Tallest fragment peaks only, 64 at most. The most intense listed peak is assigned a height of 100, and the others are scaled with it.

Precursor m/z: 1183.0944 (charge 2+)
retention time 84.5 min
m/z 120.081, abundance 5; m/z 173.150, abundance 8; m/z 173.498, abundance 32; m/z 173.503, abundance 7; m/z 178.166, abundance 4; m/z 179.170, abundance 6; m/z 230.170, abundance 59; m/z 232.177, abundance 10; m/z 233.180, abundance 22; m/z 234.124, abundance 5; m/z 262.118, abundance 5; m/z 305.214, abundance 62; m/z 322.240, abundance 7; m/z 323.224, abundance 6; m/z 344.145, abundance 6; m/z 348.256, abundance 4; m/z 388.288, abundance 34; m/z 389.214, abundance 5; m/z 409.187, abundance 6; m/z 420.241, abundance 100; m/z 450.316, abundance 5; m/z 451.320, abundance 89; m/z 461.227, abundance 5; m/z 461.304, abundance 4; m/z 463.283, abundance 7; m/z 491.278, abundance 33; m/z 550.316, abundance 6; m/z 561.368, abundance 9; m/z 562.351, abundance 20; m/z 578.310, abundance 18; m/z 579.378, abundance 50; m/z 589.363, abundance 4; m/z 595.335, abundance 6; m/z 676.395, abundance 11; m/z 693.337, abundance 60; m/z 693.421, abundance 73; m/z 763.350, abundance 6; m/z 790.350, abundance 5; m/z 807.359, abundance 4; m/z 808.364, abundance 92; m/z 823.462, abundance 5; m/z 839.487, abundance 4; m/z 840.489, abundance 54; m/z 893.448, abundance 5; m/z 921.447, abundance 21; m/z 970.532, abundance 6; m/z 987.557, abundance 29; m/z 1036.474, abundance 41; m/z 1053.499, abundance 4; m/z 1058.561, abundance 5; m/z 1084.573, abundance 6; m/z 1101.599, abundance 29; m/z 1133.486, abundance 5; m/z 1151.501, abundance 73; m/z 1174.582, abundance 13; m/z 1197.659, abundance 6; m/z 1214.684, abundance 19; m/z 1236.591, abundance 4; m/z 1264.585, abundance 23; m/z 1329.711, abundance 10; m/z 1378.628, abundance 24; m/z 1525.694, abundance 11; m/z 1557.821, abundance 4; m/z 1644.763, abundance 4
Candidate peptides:
1. (+304.21)-DASDDLDDLNFFNQK(+304.21) (confidence 0.99)
Chemical formula: C91[13C]14H159N21[15N]4O36
Monoisotopic mass: 2364.1731 Da
Mass error: +0.5 ppm
Bond coverage: 14 of 14
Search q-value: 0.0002
Protein match: Eukaryotic translation initiation factor 2 subunit 2 (Eif2s2, A6KI11)
Residues: 65-79
Stretches of unproven order: none
Peak identities:
120.08 immonium F
234.12 internal NF-28
262.12 internal NF
305.21 cleaved tag
344.15 internal DDL
409.19 internal NFF
420.24 b1
451.32 y1
463.28 a2
491.28 b2
550.32 a3
561.37 y2-18
562.35 y2-17
578.31 b3
579.38 y2
676.40 y3-17
693.34 b4
693.42 y3
790.35 b5-18
808.36 b5
823.46 y4-17
840.49 y4
893.45 a6
921.45 b6
970.53 y5-17
987.56 y5
1036.47 b7
1084.57 y6-17
1101.60 y6
1133.49 b8-18
1151.50 b8
1174.58 parent-17^2
1197.66 y7-17
1214.68 y7
1236.59 a9
1264.59 b9
1329.71 y8
1378.63 b10
1525.69 b11
1557.82 y10

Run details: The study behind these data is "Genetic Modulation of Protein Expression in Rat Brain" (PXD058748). Species: Rattus norvegicus. Experimental condition: material: whole brain. Enzyme: trypsin. Tandem mass spectra were obtained on Orbitrap Fusion by means of HCD fragmentation.